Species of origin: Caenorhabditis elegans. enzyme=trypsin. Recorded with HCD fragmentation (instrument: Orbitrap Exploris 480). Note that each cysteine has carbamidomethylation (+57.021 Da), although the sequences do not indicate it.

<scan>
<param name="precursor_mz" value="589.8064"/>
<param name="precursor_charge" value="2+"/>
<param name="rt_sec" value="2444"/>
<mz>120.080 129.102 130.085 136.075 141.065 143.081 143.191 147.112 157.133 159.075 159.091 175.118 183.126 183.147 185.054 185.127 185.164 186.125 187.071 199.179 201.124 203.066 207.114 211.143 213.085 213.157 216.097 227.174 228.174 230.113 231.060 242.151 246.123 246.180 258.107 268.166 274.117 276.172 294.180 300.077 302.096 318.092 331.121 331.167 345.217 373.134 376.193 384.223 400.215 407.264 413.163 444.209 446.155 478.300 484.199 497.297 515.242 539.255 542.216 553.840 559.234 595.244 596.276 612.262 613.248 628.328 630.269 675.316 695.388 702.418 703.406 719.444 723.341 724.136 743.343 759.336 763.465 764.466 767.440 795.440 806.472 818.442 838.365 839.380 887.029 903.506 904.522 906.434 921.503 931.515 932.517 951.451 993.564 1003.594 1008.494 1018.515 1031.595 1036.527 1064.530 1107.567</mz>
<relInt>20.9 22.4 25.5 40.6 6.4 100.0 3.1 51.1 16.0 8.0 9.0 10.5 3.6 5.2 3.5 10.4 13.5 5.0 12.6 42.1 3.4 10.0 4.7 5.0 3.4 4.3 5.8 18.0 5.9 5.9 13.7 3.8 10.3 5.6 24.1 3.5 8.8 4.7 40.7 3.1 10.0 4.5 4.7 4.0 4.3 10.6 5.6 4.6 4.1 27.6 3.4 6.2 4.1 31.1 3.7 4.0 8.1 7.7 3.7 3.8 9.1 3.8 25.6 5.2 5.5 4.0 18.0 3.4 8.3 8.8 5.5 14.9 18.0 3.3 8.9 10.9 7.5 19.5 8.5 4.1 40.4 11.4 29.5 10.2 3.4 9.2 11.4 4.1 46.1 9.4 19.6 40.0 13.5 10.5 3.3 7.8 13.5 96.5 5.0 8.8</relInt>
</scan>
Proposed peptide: AADDSQLALFK
Est. probability: 99%
Mods: none
Precursor error: +0.3 ppm
Intensity explained: 52%
Cleavages seen: 9 of 10
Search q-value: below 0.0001
From protein: Dolichyl-diphosphooligosaccharide--protein glycosyltransferase 48 kDa subunit (ostb-1, P45971)
Taxon: Caenorhabditis elegans
Residues whose order the peaks leave open: Q6-L7
Ion assignments: immonium F at 120.080, y(1)-H2O at 129.102, y(1)-NH3 at 130.085, b(2) at 143.081, y(1) at 147.112, int LA-CO at 157.133, int AD-CO at 159.075, int DS-H2O at 185.054, int LA at 185.127, int AD at 187.071, int DS at 203.066, int SQ at 216.097, a(3) at 230.113, int DD at 231.060, int QL at 242.151, b(3) at 258.107, y(2)-H2O at 276.172, y(2) at 294.180, int ADD at 302.096, int DDS at 318.092, int DSQ at 331.121, b(4) at 373.134, int SQLA at 400.215, y(3) at 407.264, int DSQL at 444.209, y(4) at 478.300, y(6)-NH3 at 702.418, y(6) at 719.444, y(7) at 806.472, y(8) at 921.503, y(9)-H2O at 1018.515, y(9) at 1036.527, y(10) at 1107.567